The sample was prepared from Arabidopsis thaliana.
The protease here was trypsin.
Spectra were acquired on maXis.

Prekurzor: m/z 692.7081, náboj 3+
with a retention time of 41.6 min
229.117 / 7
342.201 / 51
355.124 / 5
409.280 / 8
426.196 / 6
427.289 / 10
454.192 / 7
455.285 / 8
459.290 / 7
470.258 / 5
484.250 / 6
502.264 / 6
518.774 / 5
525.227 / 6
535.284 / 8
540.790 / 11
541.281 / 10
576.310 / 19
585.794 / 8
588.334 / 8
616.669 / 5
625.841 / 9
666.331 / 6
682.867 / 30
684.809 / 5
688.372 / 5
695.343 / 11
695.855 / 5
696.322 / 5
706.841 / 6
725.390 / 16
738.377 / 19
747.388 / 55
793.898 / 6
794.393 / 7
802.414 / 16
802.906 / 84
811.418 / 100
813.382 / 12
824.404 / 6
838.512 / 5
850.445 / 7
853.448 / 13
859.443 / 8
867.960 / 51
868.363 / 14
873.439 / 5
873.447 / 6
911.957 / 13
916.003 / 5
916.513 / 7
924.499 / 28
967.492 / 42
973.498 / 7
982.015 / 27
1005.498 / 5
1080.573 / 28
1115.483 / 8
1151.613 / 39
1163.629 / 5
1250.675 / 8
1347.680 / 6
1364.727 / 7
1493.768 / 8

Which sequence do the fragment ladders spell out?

Precursor: m/z 692.7081; charge: 3+; neutral mass: 2075.102 Da.

y series | from C-terminus | start H2O + H+ (19.018):
y? 459.290: +440.272 = a stretch of undetermined residues
y? 588.334: +129.044 = E
y? 725.390: +137.056 = H
y? 853.448: +128.058 = Q
y? 967.492: +114.044 = N
y? 1080.573: +113.081 = L/I
y? 1151.613: +71.040 = A
y? 1250.675: +99.062 = V
y? 1364.727: +114.052 = N
y? 1493.768: +129.041 = E
Remainder from the last y ion to MH+: 582.34 = a stretch of undetermined residues

b ladder, starting at 1.007 for a proton, read from the N-terminus:
b2 229.117: +228.110 = a gap consistent with D + L/I, or E + V, or M + P
b3 342.201: +113.084 = L/I
b4 455.285: +113.084 = L/I

Joining the ladders at b 455.285 and y 1493.768: 128.06 = Q

From these steps alone: {228.110}LLQENVALNQHE{440.272}. L stands for leucine or isoleucine, which have the same mass.

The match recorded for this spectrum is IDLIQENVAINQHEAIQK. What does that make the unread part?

- ID: calculated 228.111, observed 228.110
- AIQK: calculated 440.275, observed 440.272
The peptide's calculated mass is 2075.101 Da.

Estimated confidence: 0.99
Fragment assignments:
459.290,y4
588.334,y5
725.390,y6
853.448,y7
967.492,y8
484.250,y8++
1080.573,y9
540.790,y9++
1151.613,y10
576.310,y10++
1250.675,y11
625.841,y11++
1364.727,y12
682.867,y12++
1493.768,y13
747.388,y13++
811.418,y14++
867.960,y15++
924.499,y16++
616.669,y16+++
982.015,y17++
229.117,b2
342.201,b3
455.285,b4
1347.680,y12-NH3
738.377,y13-H2O++
802.414,y14-H2O++
802.906,y14-NH3++
859.443,y15-NH3++
973.498,y17-NH3++
427.289,a4
470.258,DLIQ internal